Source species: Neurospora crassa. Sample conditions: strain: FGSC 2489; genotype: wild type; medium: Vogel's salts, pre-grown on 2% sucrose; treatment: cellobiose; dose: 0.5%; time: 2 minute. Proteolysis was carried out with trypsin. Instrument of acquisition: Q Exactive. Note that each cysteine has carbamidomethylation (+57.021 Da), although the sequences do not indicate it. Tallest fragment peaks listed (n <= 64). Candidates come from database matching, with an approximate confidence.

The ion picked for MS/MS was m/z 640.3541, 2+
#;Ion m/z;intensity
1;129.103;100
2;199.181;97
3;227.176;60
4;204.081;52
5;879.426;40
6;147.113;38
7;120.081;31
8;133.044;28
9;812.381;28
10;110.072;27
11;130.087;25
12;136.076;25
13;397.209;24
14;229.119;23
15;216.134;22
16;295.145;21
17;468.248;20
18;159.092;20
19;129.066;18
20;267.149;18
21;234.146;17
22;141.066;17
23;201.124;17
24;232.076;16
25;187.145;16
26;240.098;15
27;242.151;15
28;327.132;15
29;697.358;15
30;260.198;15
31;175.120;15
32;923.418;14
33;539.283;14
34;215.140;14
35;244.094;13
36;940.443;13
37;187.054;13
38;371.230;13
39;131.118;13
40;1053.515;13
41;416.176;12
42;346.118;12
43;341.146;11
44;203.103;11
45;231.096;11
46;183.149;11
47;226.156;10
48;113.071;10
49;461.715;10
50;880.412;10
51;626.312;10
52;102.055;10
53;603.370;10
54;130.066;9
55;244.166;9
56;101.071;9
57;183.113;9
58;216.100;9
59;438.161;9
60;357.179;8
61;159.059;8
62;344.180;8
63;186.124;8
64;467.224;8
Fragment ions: 147.113 y1+, 234.146 y2+, 397.209 y3+, 468.248 y4+, 539.283 y5+, 626.312 y6+, 697.358 y7+, 812.381 y8+, 940.443 y9+, 1053.515 y10+, 227.176 b2+, 129.103 y1-H2O+, 130.087 y1-NH3+, 216.134 y2-H2O+, 923.418 y9-NH3+, 461.715 y9-H2O++, 199.181 a2+, 357.179 internal LQD, 101.071 immonium Q, 136.076 immonium Y
Potential peptides:
- ILLQDASAAYSK 0.90
Modifications: none | Monoisotopic mass: 1278.6820 Da | Error: +9.1 ppm | Share of listed intensity explained: 45% | Backbone bonds with an ion: 10 of 11 | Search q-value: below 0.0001 | Protein: Mtf2-like C-terminal domain-containing protein (NCU09303, Q7S1H8) | Species: Neurospora crassa | Precursor neutral mass: 1278.694 Da | Order taken from the database: none